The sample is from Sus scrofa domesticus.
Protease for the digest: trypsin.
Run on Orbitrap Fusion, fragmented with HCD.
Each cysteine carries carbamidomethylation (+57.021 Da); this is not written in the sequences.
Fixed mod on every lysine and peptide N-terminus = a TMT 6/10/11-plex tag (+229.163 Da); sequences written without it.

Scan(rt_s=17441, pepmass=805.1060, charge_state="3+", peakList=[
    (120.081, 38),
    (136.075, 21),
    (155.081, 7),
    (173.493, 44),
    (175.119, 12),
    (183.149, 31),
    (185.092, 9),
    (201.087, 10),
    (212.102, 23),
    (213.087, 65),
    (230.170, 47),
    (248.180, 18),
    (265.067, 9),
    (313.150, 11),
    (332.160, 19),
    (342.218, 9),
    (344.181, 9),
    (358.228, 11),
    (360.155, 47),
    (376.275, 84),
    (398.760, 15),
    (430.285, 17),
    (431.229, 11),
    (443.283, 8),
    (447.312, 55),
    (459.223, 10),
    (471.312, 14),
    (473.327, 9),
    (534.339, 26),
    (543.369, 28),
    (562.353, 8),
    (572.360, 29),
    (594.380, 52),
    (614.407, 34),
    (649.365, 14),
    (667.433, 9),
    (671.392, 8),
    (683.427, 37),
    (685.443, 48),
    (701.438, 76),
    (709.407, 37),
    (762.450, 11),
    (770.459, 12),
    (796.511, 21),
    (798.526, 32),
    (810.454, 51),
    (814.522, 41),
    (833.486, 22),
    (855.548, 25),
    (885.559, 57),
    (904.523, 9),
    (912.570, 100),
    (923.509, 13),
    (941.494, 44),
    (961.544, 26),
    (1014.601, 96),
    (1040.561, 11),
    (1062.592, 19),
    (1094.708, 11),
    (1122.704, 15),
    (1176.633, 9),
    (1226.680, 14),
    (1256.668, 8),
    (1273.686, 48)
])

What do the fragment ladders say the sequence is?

The 3+ precursor at m/z 805.1060 corresponds to a neutral mass of 2412.296 Da.

In the y series, reading runs from the C-terminus and begins at water plus a proton (19.018):
y1 376.275: +357.257 = K(+229.16)
y2 447.312: +71.037 = A
y3 594.380: +147.068 = F
y4 709.407: +115.027 = D
y5 810.454: +101.047 = T
y6 941.494: +131.040 = M
y7 1040.561: +99.067 = V
The whole peptide (MH+) lies 1372.74 above the last y ion, matching a stretch that the mass alone does not identify

b series, read from the N-terminus, starting from a proton (1.007):
b2 430.285: +429.278 = a gap that could be L/I + S, or T + V, after taking off the terminal +229.16
b3 543.369: +113.084 = L/I
b4 614.407: +71.038 = A
b5 701.438: +87.031 = S
b6 814.522: +113.084 = L/I
b7 885.559: +71.037 = A
b8 1014.601: +129.042 = E
b10 1226.680: +212.079 = a gap that could be D + P

Across the two ladders, b 1226.680 to the complement of y 1040.561: 147.07 = F

Sequence with mass gaps: [gap 429.278]LASLAE[gap 212.079]FVMTDFAK. L stands for leucine or isoleucine, which have the same mass.

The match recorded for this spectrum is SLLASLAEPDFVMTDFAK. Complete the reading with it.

Gap 429.278 -> [TMT6plex]-SL (429.279)
Gap 212.079 -> PD (212.080)
Its calculated mass is 2412.302 Da, and the precursor gives 2412.296.

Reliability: near certain
Ion assignments: 1014.60 b8; 376.28 y1; 701.44 b5; 213.09 internal-PD; 885.56 b7; 447.31 y2; 594.38 y3; 810.45 y5; 230.17 whole tag; 360.16 internal-PDF; 941.49 y6; 814.52 b6; 120.08 immonium F; 683.43 b5-18; 709.41 y4; 614.41 b4; 543.37 b3; 796.51 b6-18; 430.29 b2; 1226.68 b10; 1040.56 y7; 459.22 internal-PDFV; 201.09 internal-AE; 185.09 internal-PD-28